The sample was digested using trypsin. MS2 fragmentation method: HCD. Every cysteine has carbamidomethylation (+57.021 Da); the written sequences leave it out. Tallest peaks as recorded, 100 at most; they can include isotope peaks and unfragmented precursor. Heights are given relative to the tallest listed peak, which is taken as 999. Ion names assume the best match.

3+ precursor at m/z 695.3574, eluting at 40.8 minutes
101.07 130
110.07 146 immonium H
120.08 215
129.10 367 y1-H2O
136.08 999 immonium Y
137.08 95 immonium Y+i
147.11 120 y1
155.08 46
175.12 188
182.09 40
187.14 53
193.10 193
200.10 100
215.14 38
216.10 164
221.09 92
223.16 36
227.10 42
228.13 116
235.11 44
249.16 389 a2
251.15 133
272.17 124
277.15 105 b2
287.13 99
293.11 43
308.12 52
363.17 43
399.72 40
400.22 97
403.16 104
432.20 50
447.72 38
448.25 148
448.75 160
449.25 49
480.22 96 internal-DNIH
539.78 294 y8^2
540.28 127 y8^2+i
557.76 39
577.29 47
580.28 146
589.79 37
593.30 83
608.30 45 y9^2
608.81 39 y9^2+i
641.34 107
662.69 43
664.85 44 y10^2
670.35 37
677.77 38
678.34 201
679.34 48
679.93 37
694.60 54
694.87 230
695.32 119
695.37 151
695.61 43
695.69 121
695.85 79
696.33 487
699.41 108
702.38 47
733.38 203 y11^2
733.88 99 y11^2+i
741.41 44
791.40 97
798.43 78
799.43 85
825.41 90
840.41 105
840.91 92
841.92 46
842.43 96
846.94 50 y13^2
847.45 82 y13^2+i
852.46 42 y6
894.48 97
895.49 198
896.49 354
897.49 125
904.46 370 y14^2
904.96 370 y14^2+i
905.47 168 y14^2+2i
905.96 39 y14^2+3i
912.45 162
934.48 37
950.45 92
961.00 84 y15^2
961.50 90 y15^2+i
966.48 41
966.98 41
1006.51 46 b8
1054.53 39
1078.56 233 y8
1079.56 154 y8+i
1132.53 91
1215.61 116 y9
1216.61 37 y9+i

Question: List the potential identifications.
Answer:
1. YLDNIHLHPEEEKYRK (confidence 0.99)

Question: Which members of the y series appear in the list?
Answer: y1, y6, y8, y9, y10, y11, y13, y14 and y15.

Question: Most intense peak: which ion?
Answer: The peak at m/z 136.08 is assigned to immonium Y, which represents the immonium ion of tyrosine.